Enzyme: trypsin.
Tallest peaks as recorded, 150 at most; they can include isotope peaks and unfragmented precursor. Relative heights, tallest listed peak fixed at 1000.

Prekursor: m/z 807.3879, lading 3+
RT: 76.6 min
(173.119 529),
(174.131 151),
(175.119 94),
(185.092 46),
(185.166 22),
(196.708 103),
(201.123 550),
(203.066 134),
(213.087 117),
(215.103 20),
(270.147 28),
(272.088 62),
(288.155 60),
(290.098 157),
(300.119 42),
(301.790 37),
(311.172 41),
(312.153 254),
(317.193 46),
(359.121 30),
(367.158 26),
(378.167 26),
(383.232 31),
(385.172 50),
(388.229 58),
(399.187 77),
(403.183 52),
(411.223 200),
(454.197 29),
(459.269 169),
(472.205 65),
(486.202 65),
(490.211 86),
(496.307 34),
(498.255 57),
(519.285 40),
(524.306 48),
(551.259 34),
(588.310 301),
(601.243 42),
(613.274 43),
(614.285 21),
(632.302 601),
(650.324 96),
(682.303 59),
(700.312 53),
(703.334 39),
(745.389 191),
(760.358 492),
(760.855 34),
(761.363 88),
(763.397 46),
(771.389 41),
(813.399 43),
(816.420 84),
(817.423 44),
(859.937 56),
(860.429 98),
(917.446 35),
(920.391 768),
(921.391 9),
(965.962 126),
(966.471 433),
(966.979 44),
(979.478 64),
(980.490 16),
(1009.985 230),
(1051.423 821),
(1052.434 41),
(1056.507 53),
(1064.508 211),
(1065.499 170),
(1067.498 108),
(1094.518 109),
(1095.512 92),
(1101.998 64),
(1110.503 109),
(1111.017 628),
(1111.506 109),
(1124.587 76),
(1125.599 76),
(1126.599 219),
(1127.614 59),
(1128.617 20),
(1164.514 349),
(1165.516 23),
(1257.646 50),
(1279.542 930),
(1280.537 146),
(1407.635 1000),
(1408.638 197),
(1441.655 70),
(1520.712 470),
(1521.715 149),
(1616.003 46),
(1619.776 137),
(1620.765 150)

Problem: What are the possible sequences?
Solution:
#1 SLSDSPDVVIKDIMC[+57.0215]GDEAAAAR: very high, 99%

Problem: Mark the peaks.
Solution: 175.119: y1, 317.193: y3, 388.229: y4, 459.269: y5, 588.310: y6, 703.334: y7, 760.358: y8, 920.391: y9, 1051.423: y10, 1164.514: y11, 1279.542: y12, 1407.635: y13, 1520.712: y14, 1619.776: y15, 859.937: y16^2, 917.446: y17^2, 965.962: y18^2, 1110.503: y21^2, 201.123: b2, 288.155: b3, 403.183: b4, 490.211: b5, 1101.998: y21-17^2, 270.147: b3-18, 385.172: b4-18, 472.205: b5-18, 1124.587: b11-17, 185.092: internal SP, 203.066: internal SD, 213.087: internal PD, 215.103: internal DV, 272.088: internal SDS-18, 290.098: internal SDS, 300.119: internal DSP, 312.153: internal PDV, 399.187: internal SPDV, 411.223: internal PDVV, 524.306: internal PDVVI, 761.363: y8 13C, 921.391: y9 13C, 1052.434: y10 13C, 1125.599: b11-17 13C, 1165.516: y11 13C, 1280.537: y12 13C, 1408.638: y13 13C, 1521.715: y14 13C
Looks chimeric with: DLHGQVLEGDYVDYALPSWDK, 3+, precursor 807.39. Ions: 551.259: b5, 632.302: y5, 650.324: b6, 745.389: y6, 816.420: y7, 1094.518: y9, 1441.655: b13